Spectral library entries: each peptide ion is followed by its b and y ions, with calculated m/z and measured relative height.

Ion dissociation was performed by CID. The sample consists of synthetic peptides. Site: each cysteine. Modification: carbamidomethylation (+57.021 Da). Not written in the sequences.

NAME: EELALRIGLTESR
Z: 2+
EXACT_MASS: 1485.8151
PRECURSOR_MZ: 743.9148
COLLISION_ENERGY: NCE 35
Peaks
259.092	4.62% (b2)
262.151	66.55% (y2)
372.177	4.63% (b3)
388.219	0.24% (y7^2+)
391.194	2.38% (y3)
413.245	0.79% (b7^2+)
441.756	1.06% (b8^2+)
443.214	2.95% (b4)
466.270	2.72% (y8^2+)
492.241	7.65% (y4)
498.298	0.44% (b9^2+)
548.822	1.06% (b10^2+)
556.298	2.34% (b5)
558.330	5.26% (y10^2+)
605.325	9.00% (y5)
613.343	2.81% (b11^2+)
614.872	88.77% (y11^2+)
656.859	1.53% (b12^2+)
662.347	36.35% (y6)
679.394	84.62% (y12^2+)
712.399	33.96% (b6)
775.431	37.55% (y7)
825.483	7.23% (b7)
882.504	4.95% (b8)
931.532	1.28% (y8)
995.588	10.34% (b9)
1044.616	0.81% (y9)
1096.636	10.46% (b10)
1115.653	0.65% (y10)
1225.679	100.00% (b11)
1228.737	2.32% (y11)
1312.711	12.38% (b12)
1357.780	0.07% (y12)
$$$$

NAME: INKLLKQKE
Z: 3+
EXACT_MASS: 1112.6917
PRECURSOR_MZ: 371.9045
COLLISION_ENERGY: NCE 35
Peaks
148.060	2.66% (y1)
202.611	0.23% (y3^2+)
228.134	2.37% (b2)
235.160	0.09% (b4^2+)
266.658	1.34% (y4^2+)
276.155	1.14% (y2)
291.702	0.59% (b5^2+)
323.200	1.68% (y5^2+)
355.750	3.05% (b6^2+)
356.229	3.05% (b3)
379.742	1.55% (y6^2+)
404.214	2.01% (y3)
419.779	0.31% (b7^2+)
443.790	17.04% (y7^2+)
469.313	2.37% (b4)
483.827	14.14% (b8^2+)
500.811	100.00% (y8^2+)
532.309	3.14% (y4)
582.397	1.10% (b5)
645.393	2.01% (y5)
710.492	0.29% (b6)
758.477	2.47% (y6)
838.551	0.44% (b7)
$$$$

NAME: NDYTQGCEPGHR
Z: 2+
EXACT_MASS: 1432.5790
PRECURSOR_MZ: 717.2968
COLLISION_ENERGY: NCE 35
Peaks
230.077	5.00% (b2)
312.178	2.64% (y2)
369.199	2.61% (y3)
393.140	26.39% (b3)
466.252	100.00% (y4)
470.706	2.19% (y8^2+)
494.188	11.89% (b4)
521.230	11.19% (y9^2+)
595.295	21.97% (y5)
602.762	75.49% (y10^2+)
622.247	5.50% (b5)
630.241	0.61% (b11^2+)
660.275	13.10% (y11^2+)
679.268	6.02% (b6)
755.325	13.82% (y6)
812.347	74.12% (y7)
839.299	3.80% (b7)
940.405	37.43% (y8)
968.341	21.07% (b8)
1041.453	41.36% (y9)
1065.394	1.02% (b9)
1122.416	1.30% (b10)
1204.516	4.19% (y10)
1259.475	9.67% (b11)
1319.543	0.06% (y11)
$$$$

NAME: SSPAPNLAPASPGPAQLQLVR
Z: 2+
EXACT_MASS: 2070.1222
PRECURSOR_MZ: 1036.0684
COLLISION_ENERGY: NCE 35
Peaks
343.161	0.46% (b4)
387.271	0.64% (y3)
440.214	0.13% (b5)
515.330	1.12% (y4)
539.822	0.25% (y10^2+)
554.257	0.49% (b6)
583.338	0.34% (y11^2+)
628.414	1.53% (y5)
667.341	3.56% (b7)
667.383	3.56% (y13^2+)
738.378	9.19% (b8)
756.473	1.25% (y6)
816.465	0.09% (y16^2+)
827.510	0.18% (y7)
835.431	0.30% (b9)
906.468	2.89% (b10)
924.562	2.11% (y8)
981.584	1.43% (y9)
992.552	0.69% (y20^2+)
993.500	8.69% (b11)
1078.637	31.40% (y10)
1090.553	0.31% (b12)
1147.574	0.79% (b13)
1165.669	10.90% (y11)
1236.706	2.02% (y12)
1244.627	0.14% (b14)
1315.664	2.40% (b15)
1333.759	100.00% (y13)
1404.796	18.97% (y14)
1443.723	0.78% (b16)
1517.880	2.04% (y15)
1556.807	0.76% (b17)
1631.923	0.51% (y16)
1684.865	0.74% (b18)
1728.976	2.75% (y17)
1797.949	0.49% (b19)
1800.013	0.56% (y18)
1897.018	2.32% (b20)
1897.065	2.32% (y19)
$$$$

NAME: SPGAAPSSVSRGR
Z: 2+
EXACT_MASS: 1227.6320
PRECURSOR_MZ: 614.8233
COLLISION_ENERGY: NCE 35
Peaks
175.119	1.42% (y1)
185.092	2.26% (b2)
232.140	6.48% (y2)
242.114	10.29% (b3)
313.151	15.03% (b4)
331.191	0.78% (y6^2+)
374.707	0.64% (y7^2+)
384.188	21.98% (b5)
388.242	1.99% (y3)
423.233	29.74% (y8^2+)
458.752	23.24% (y9^2+)
475.274	4.40% (y4)
481.241	1.23% (b6)
494.270	17.14% (y10^2+)
499.257	1.30% (b11^2+)
522.781	100.00% (y11^2+)
527.767	3.77% (b12^2+)
568.273	2.99% (b7)
571.307	29.83% (y12^2+)
574.342	9.16% (y5)
655.305	1.01% (b8)
661.374	4.53% (y6)
748.406	3.64% (y7)
754.373	1.53% (b9)
841.405	1.06% (b10)
845.459	53.22% (y8)
916.496	12.08% (y9)
987.533	3.34% (y10)
997.506	6.06% (b11)
1044.554	3.57% (y11)
1054.528	7.92% (b12)
$$$$

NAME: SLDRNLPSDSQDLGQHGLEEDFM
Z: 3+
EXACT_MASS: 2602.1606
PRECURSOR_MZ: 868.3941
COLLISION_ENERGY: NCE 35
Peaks
293.651	0.15% (b5^2+)
297.127	4.25% (y2)
316.150	0.24% (b3)
412.154	1.90% (y3)
442.235	0.81% (b8^2+)
472.251	0.42% (b4)
489.205	0.52% (y8^2+)
499.749	0.58% (b9^2+)
541.196	3.34% (y4)
543.265	0.88% (b10^2+)
553.235	0.53% (y9^2+)
581.745	1.20% (y10^2+)
586.294	1.55% (b5)
607.294	2.10% (b11^2+)
638.287	1.92% (y11^2+)
664.807	3.38% (b12^2+)
670.239	4.41% (y5)
695.801	1.13% (y12^2+)
699.378	14.86% (b6)
721.350	10.68% (b13^2+)
749.860	2.22% (b14^2+)
783.323	2.51% (y6)
796.431	1.48% (b7)
803.346	6.81% (y14^2+)
813.890	3.98% (b15^2+)
840.344	100.00% (y7)
882.419	3.03% (b16^2+)
883.463	1.65% (b8)
904.376	0.68% (y16^2+)
910.930	0.80% (b17^2+)
952.902	19.62% (y17^2+)
967.472	30.25% (b18^2+)
977.403	1.95% (y8)
998.490	3.47% (b9)
1009.444	2.04% (y18^2+)
1031.993	38.57% (b19^2+)
1066.465	1.35% (y19^2+)
1085.522	0.78% (b10)
1096.514	33.18% (b20^2+)
1105.462	1.51% (y9)
1144.516	4.91% (y20^2+)
1154.028	79.59% (b21^2+)
1162.483	6.83% (y10)
1202.030	1.83% (y21^2+)
1213.581	2.18% (b11)
1227.562	38.75% (b22^2+)
1258.572	0.45% (y22^2+)
1275.567	1.55% (y11)
1328.608	1.62% (b12)
1390.594	1.37% (y12)
1441.692	1.52% (b13)
1518.653	0.14% (y13)
1626.772	0.08% (b15)
$$$$

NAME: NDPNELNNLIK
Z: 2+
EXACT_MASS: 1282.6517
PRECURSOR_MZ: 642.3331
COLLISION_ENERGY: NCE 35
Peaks
230.077	2.51% (b2)
260.197	1.37% (y2)
327.130	0.54% (b3)
357.729	0.04% (y6^2+)
373.281	1.01% (y3)
441.173	0.38% (b4)
479.272	0.16% (y8^2+)
487.324	1.91% (y4)
527.798	100.00% (y9^2+)
570.215	3.24% (b5)
585.312	5.55% (y10^2+)
601.367	5.76% (y5)
683.299	2.42% (b6)
714.451	7.34% (y6)
797.342	1.03% (b7)
843.493	2.44% (y7)
911.385	0.62% (b8)
957.536	1.63% (y8)
1024.469	1.51% (b9)
1054.589	17.65% (y9)
1137.553	3.12% (b10)
1169.616	0.10% (y10)
$$$$

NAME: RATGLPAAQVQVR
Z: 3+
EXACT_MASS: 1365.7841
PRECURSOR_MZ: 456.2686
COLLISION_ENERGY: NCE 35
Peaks
175.119	9.74% (y1)
193.611	0.23% (b4^2+)
201.627	0.65% (y3^2+)
228.146	1.61% (b2)
250.153	1.07% (b5^2+)
251.161	7.08% (y4^2+)
274.187	18.37% (y2)
298.679	27.27% (b6^2+)
315.190	11.98% (y5^2+)
329.193	0.50% (b3)
334.198	37.38% (b7^2+)
350.709	20.81% (y6^2+)
369.716	100.00% (b8^2+)
386.215	2.86% (b4)
386.227	2.86% (y7^2+)
402.246	75.00% (y3)
433.746	52.25% (b9^2+)
434.754	58.84% (y8^2+)
483.280	62.70% (b10^2+)
499.299	68.85% (b5)
501.314	63.87% (y4)
519.806	0.13% (y10^2+)
547.309	19.96% (b11^2+)
570.330	0.81% (y11^2+)
596.844	34.13% (b12^2+)
629.373	49.19% (y5)
667.389	35.57% (b7)
700.410	17.97% (y6)
738.426	10.50% (b8)
771.447	4.47% (y7)
866.484	12.14% (b9)
868.500	2.64% (y8)
965.553	0.28% (b10)
$$$$

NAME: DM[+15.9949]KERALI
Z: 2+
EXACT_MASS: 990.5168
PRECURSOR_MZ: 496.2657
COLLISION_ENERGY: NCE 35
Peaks
245.186	1.61% (y2)
260.607	0.02% (b4^2+)
263.070	8.06% (b2)
316.223	0.50% (y3)
338.658	0.65% (b5^2+)
365.235	6.65% (y6^2+)
374.176	2.52% (b6^2+)
391.165	1.27% (b3)
430.718	44.63% (b7^2+)
438.752	100.00% (y7^2+)
472.324	6.60% (y4)
520.207	2.06% (b4)
601.367	14.71% (y5)
676.308	1.91% (b5)
729.462	17.30% (y6)
747.345	3.01% (b6)
860.429	3.57% (b7)
876.497	0.01% (y7)
$$$$

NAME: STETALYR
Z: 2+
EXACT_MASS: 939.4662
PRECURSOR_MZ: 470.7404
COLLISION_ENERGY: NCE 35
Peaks
175.119	8.53% (y1)
261.655	0.51% (y4^2+)
318.130	0.42% (b3)
419.177	20.02% (b4)
427.224	5.58% (y7^2+)
451.266	55.32% (y3)
490.214	18.99% (b5)
522.303	43.38% (y4)
603.298	15.30% (b6)
623.351	71.83% (y5)
752.394	100.00% (y6)
766.362	5.99% (b7)
853.441	0.60% (y7)
$$$$

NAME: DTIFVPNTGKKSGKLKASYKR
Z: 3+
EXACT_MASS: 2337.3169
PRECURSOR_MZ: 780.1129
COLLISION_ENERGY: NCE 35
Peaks
277.158	0.44% (y4^2+)
303.214	0.48% (y2)
330.166	5.50% (b3)
433.266	0.81% (y7^2+)
466.277	0.55% (y3)
477.234	8.21% (b4)
497.314	0.32% (y8^2+)
525.825	1.31% (y9^2+)
537.285	0.31% (b10^2+)
553.309	2.36% (y4)
569.341	0.97% (y10^2+)
576.303	4.21% (b5)
601.332	0.86% (b11^2+)
624.346	4.44% (y5)
633.388	1.83% (y11^2+)
673.356	1.36% (b6)
673.359	1.36% (b13^2+)
697.436	3.53% (y12^2+)
725.946	3.07% (y13^2+)
737.407	7.54% (b14^2+)
752.441	7.09% (y6)
776.470	0.08% (y14^2+)
787.398	0.37% (b7)
793.949	1.09% (b15^2+)
833.492	3.65% (y15^2+)
857.996	4.37% (b16^2+)
865.525	3.95% (y7)
882.018	100.00% (y16^2+)
888.446	1.05% (b8)
893.515	1.09% (b17^2+)
931.552	38.67% (y17^2+)
937.031	0.69% (b18^2+)
945.468	0.32% (b9)
993.620	1.64% (y8)
1005.086	29.57% (y18^2+)
1018.562	2.48% (b19^2+)
1050.642	4.05% (y9)
1061.628	6.62% (y19^2+)
1073.563	1.62% (b10)
1082.610	6.05% (b20^2+)
1137.674	2.25% (y10)
1201.658	0.84% (b11)
1265.769	1.33% (y11)
1288.690	0.26% (b12)
1345.711	0.06% (b13)
1450.885	0.05% (y13)
1473.806	0.03% (b14)
1551.933	0.06% (y14)
1786.022	0.03% (b17)
$$$$

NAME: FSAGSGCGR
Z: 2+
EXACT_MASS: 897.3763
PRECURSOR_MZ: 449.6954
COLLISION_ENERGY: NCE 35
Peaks
175.119	3.04% (y1)
225.100	0.32% (y4^2+)
232.140	5.45% (y2)
235.108	53.22% (b2)
268.616	0.69% (y5^2+)
306.145	6.37% (b3)
332.645	15.25% (y7^2+)
363.166	9.75% (b4)
376.161	5.29% (y8^2+)
392.171	2.39% (y3)
449.193	0.12% (y4)
450.198	0.11% (b5)
507.220	47.95% (b6)
536.225	17.61% (y5)
593.246	47.75% (y6)
664.283	100.00% (y7)
667.250	3.39% (b7)
724.272	0.89% (b8)
751.315	11.59% (y8)
$$$$